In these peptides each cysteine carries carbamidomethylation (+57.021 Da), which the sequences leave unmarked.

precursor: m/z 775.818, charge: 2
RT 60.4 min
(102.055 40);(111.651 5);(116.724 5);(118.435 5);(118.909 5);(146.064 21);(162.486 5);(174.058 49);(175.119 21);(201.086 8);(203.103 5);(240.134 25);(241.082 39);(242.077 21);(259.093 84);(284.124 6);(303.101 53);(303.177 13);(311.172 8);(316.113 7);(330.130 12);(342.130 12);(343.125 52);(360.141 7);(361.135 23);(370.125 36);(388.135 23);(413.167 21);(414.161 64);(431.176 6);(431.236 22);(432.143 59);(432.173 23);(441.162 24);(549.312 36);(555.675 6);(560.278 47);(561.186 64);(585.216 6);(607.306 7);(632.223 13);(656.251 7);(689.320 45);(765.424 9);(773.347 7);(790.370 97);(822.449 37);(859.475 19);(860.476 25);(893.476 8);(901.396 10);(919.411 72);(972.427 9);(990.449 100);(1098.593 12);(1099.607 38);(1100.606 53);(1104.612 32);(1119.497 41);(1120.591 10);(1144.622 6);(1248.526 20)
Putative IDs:
1) (ac)-MEEEAETEEQQR - 99%
Modifications: acetylation on the N-terminus | Calculated monoisotopic mass: 1549.6202 Da | Bond coverage: 11 of 11 | Source protein: Centromere protein S (CENPS, Q8N2Z9) | Taxon: Homo sapiens
Fragment annotation:
- imm. E, 102.055
- a1, 146.064
- b1, 174.058
- y1, 175.119
- internal EA, 201.086
- internal EE-H2O, 241.082
- internal EE, 259.093
- b2, 303.101
- y2, 303.177
- internal EEA, 330.130
- internal ETE-H2O, 342.130
- internal ETE, 360.141
- internal EEE-H2O, 370.125
- internal EEE, 388.135
- internal EAET, 431.176
- y3, 431.236
- b3, 432.143
- y4, 560.278
- b4, 561.186
- b5, 632.223
- y5, 689.320
- y6-NH3, 773.347
- y6, 790.370
- y7-H2O, 901.396
- y7, 919.411
- y8, 990.449
- y9, 1119.497
- y10, 1248.526

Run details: Species: Homo sapiens. Sample details: material: cells; strain: 143B.TK- and its rho0 derivative (mixed); method: SILAC labelling, Q Exactive; silac mix: rho0 cells versus parental 143B.TK- cells. Proteins were cut into peptides with trypsin. MS2 fragmentation method: HCD.